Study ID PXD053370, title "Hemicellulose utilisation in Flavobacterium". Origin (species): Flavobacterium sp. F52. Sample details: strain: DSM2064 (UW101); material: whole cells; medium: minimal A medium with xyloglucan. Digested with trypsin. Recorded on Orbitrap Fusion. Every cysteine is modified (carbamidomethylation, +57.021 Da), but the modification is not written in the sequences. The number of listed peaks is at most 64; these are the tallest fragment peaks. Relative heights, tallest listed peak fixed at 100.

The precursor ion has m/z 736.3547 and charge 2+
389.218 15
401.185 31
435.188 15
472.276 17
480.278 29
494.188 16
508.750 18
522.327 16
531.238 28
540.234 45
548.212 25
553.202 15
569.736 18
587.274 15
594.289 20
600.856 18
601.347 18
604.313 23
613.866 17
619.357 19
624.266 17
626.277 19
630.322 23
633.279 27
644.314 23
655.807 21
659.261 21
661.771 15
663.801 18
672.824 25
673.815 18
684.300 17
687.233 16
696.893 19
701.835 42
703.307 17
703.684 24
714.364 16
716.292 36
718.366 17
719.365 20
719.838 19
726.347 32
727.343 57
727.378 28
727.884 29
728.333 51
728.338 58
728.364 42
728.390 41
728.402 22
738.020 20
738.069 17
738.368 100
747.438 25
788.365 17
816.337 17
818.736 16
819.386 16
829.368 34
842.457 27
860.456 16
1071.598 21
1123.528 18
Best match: AGGKGDDDIYSFVK, highly likely
Modified residues: none | Molecular formula: C65H98N16O23 | Monoisotopic mass: 1470.6991 Da | Precursor mass error: -2.9 ppm | Bonds covered: 4 of 13 | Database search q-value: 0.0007 | Observed mass: 1470.695 Da
Peaks accounted for: 480.278 is y(4), 531.238 is b(11)-H2O 2+, 540.234 is b(11) 2+, 663.801 is y(12)-NH3 2+, 716.292 is b(8), 727.343 is prec-H2O 2+, 829.368 is b(9)